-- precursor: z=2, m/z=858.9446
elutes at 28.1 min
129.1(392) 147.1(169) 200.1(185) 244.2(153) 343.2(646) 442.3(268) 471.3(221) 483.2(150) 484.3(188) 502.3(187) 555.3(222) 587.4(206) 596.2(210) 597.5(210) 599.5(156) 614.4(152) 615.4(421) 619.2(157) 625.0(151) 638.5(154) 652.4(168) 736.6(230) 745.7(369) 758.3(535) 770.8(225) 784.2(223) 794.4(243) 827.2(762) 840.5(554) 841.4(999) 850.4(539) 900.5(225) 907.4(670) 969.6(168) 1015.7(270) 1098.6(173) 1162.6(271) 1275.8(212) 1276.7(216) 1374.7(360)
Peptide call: AKEILM(ox)DESNVQPVK
Certainty: very high
PTMs: oxidation on M6 | Monoisotopic mass: 1715.8764 Da | Mass error: -1.0 ppm | Neutral mass: 1715.875 Da
Ion assignments: 343.2 y3 | 850.4 parent-H2O(2+) | 129.1 y1-H2O | 1374.7 b12 | 1162.6 y10 | 1015.7 y9 or b9-H2O | 442.3 b4 | 736.6 b13(2+) | 900.5 y8 | 555.3 b5 | 471.3 y4 | 1275.8 y11 | 200.1 b2 | 147.1 y1 | 638.5 y11(2+)

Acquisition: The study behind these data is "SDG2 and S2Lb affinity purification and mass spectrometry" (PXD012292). The biological material was derived from Arabidopsis thaliana. The proteins were cleaved with trypsin. Mass spectrometer: Orbitrap Fusion. MS2 resolution: low (0.5 m/z tolerance).